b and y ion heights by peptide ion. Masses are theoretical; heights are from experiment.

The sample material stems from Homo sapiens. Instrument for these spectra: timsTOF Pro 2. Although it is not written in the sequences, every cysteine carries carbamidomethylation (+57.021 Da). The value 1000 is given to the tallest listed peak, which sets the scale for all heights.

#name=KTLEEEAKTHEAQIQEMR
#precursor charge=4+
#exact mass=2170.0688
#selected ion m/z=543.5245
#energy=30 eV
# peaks
306.159;740 y2|343.234;644 b3|435.202;945 y3|472.277;466 b4|515.774;343 b9^2|
563.261;1000 y4|571.275;301 y9^2|584.304;726 b10^2|601.319;849 b5|648.825;575 b11^2|
676.345;973 y5|684.344;753 b12^2|730.362;274 b6|748.373;425 b13^2|804.403;178 y6|
850.407;192 y14^2|875.440;466 y7|914.928;274 y15^2|1004.483;137 y8|1141.542;164 y9|
1441.722;137 y12

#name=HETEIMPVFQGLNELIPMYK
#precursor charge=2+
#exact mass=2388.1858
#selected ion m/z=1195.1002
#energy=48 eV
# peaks
267.109;522 b2|497.199;261 b4|538.269;587 y4|610.283;913 b5|741.324;1000 b6|
1382.677;457 b12

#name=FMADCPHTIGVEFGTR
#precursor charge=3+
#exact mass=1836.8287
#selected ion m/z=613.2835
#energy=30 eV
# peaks
279.116;473 b2|480.257;716 y4|558.793;689 y10^2|607.320;311 y11^2|609.299;162 y5|
625.211;149 b5|687.335;1000 y12^2|708.367;878 y6|744.849;541 y13^2|765.389;581 y7|
780.367;162 y14^2|845.887;933 y15^2|878.473;500 y8|979.521;311 y9|1116.580;149 y10|
1213.632;176 y11

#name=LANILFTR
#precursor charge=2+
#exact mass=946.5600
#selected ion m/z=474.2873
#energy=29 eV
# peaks
276.167;536 y2|299.171;491 b3|423.235;339 y3|536.319;1000 y4|649.403;616 y5|
763.446;544 y6|834.483;179 y7

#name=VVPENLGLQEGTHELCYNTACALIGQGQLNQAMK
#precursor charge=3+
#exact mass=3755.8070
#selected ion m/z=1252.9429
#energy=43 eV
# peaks
349.190;375 y3|477.249;653 y4|591.292;736 y5|704.376;361 y6|832.435;681 y7|
889.456;306 y8|970.465;1000 b17^2|1017.515;569 y9|1074.536;486 y10|1187.620;486 y11|
1193.544;417 b21^2|1285.604;847 b23^2|1300.704;417 y12|1339.628;403 y24^2|1342.146;556 b24^2|
1370.657;639 b25^2|1371.741;417 y13|1434.686;167 b26^2|1583.768;319 b29^2|1616.828;347 b15

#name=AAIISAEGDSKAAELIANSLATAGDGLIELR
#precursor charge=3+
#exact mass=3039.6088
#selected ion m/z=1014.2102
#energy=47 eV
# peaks
256.166;402 b3|288.203;402 y2|369.250;236 b4|417.246;638 y3|456.282;189 b5|
522.272;87 b11^2|527.319;425 b6|530.330;914 y4|557.791;417 b12^2|558.306;87 y11^2|
593.309;433 b13^2|614.848;205 y12^2|643.414;87 y5|656.361;291 b7|657.830;819 b14^2|
700.435;512 y6|714.372;496 b15^2|715.386;87 y14^2|750.904;213 y15^2|770.914;213 b16^2|
806.433;669 b17^2|807.446;409 y16^2|815.462;417 y7|828.410;87 b9|863.989;79 y17^2|
872.484;1000 y8|906.971;583 b19^2|915.442;339 b10|943.521;638 y9|999.031;79 b21^2|
1043.537;173 b11|1044.568;536 y10|1114.574;197 b12|1115.605;842 y11|1185.611;386 b13|
1193.135;283 y24^2|1228.690;181 y12|1312.693;299 b28^2|1314.654;228 b14|1315.722;283 y13|
1336.691;189 y27^2|1427.738;409 b15|1429.765;87 y14|1500.802;213 y15|1540.822;449 b16|
1611.859;87 b17

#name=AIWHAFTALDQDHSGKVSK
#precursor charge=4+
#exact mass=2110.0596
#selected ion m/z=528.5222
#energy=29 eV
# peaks
333.213;641 y3|508.267;295 b4|518.330;128 y5|550.770;500 y10^2|579.304;564 b5|
605.362;308 y6|607.312;461 y11^2|642.831;167 y12^2|693.355;1000 y13^2|742.421;846 y7|
827.420;141 b7|1100.533;449 y10|1213.617;436 y11

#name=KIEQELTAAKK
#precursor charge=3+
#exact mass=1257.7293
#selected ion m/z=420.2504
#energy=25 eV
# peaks
275.208;974 y2|346.245;325 y3|371.211;312 b6^2|371.229;455 b3|417.282;662 y4|
444.761;714 y8^2|499.287;468 b4|518.330;1000 y5|628.330;740 b5|631.414;143 y6|
741.414;403 b6|760.456;130 y7|913.499;286 b8

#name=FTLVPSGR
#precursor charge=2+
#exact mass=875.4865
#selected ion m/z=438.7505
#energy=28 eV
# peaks
319.172;344 y3|416.225;1000 y4|515.294;351 y5|628.378;527 y6|729.425;244 y7

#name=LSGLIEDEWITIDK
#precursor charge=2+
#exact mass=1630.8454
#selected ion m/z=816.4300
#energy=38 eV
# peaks
258.145;1000 b3|371.229;598 b4|484.313;363 b5|589.356;98 y5|613.356;353 b6|
857.425;500 b8|1019.504;245 y8|1148.547;588 y9|1261.631;382 y10|1374.715;225 y11

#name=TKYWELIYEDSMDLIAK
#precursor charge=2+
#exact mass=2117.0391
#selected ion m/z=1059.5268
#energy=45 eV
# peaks
230.150;342 b2|331.234;395 y3|393.213;710 b3|444.318;132 y4|559.345;1000 y5|
579.293;487 b4|690.385;553 y6|708.335;303 b5|777.417;329 y7|821.419;605 b6|
892.444;329 y8|934.503;540 b7|1021.487;290 y9|1097.567;566 b8|1184.550;540 y10|
1226.609;316 b9|1297.634;697 y11|1341.636;276 b10|1410.719;382 y12

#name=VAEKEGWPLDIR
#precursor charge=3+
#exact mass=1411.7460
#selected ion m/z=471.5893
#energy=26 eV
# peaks
288.203;850 y2|307.187;733 y5^2|403.230;683 y3|428.250;567 b4|516.314;750 y4|
557.293;967 b5|557.306;700 y9^2|613.367;967 y5|621.828;900 y10^2|657.346;1000 y11^2|
799.446;167 y6|800.394;1000 b7|856.468;217 y7|985.510;417 y8

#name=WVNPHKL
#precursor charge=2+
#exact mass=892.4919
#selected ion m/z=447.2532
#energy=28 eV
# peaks
260.197;815 y2|286.155;1000 b2|397.256;370 y3|494.309;926 y4|707.420;778 y6

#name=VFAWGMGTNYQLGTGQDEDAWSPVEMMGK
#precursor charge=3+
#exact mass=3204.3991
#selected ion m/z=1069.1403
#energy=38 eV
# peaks
247.144;85 b2|318.181;285 b3|335.175;369 y3|396.193;277 y7^2|439.709;315 y8^2|
466.215;392 y4|504.261;154 b4|532.749;215 y9^2|561.282;292 b5|568.267;123 y10^2|
595.258;431 y5|692.323;615 b6|694.326;131 y6|791.379;292 y7|878.411;1000 y8|
919.390;654 y17^2|964.435;177 b9|975.932;215 y18^2|1039.962;277 y19^2|1064.490;362 y9|
1121.493;185 y20^2|1127.498;269 b10|1135.527;277 y10|1178.515;154 y21^2|1250.554;438 y11|
1255.556;169 b11|1257.549;200 y23^2|1368.641;315 b12|1379.597;408 y12|1526.710;300 b14|
1583.731;461 b15|1622.682;200 y14